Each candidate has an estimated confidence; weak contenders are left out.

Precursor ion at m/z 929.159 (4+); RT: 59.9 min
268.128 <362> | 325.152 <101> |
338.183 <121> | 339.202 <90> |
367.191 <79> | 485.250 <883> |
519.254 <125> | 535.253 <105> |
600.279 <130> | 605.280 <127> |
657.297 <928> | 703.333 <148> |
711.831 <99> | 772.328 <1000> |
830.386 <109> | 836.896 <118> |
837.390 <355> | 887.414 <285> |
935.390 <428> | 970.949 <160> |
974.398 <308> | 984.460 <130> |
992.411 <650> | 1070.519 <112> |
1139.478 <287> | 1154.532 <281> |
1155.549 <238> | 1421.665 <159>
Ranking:
* GPQGHQGPAGPP[Oxidation]GPP[Oxidation]GPPGP[Oxidation]PGVSGGGYDFGYDGDFYR [doubtful]
* GPQGHQGPAGPP[Oxidation]GP[Oxidation]PGPPGPP[Oxidation]GVSGGGYDFGYDGDFYR [doubtful]
* GPQGHQGPAGPP[Oxidation]GPPGPP[Oxidation]GP[Oxidation]PGVSGGGYDFGYDGDFYR [doubtful]
These differ only in where the modification sits.
Measured neutral mass: 3712.607 Da
Annotation (first sequence):
268.13: int(GPP[Oxidation])
325.15: int(GPP[Oxidation]G)
338.18: y2
485.25: y3
519.25: int(PP[Oxidation]GPPG)
535.25: int(PP[Oxidation]GPP[Oxidation]G)
600.28: y4
605.28: b6
657.30: y5
772.33: y6
830.39: b9
836.90: b19++
887.41: b10
935.39: y7
974.40: y8-H2O
984.46: b11
992.41: y8
1139.48: y9
1154.53: b13
1421.67: b16

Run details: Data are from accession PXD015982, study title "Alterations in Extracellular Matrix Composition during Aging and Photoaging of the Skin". Taxonomy: Homo sapiens. The study examines how intrinsic aging and photoaging change the proteomic composition of the human dermal extracellular matrix. Skin from six donors in two groups (likely young and aged) was sampled at the hip, the inner arm (sun-protected) and the forearm (sun-exposed). Each sample was split into sequential cellular, soluble ECM and insoluble ECM fractions, which were analysed separately. Cryo-milled skin was extracted step-wise into a cellular fraction (NaCl/CHAPS), a soluble ECM fraction (chaotrope) and an insoluble ECM fraction (CNBr digest). Each fraction was digested by FASP with trypsin and analysed by nanoLC C18 120-min gradient on an LTQ Orbitrap Velos with top-20 CID. Recorded for this sample: material: skin, forearm (sun-exposed); extract: insoluble ECM fraction (CNBr digest). The protease here was trypsin. For these measurements the instrument was LTQ Orbitrap Velos.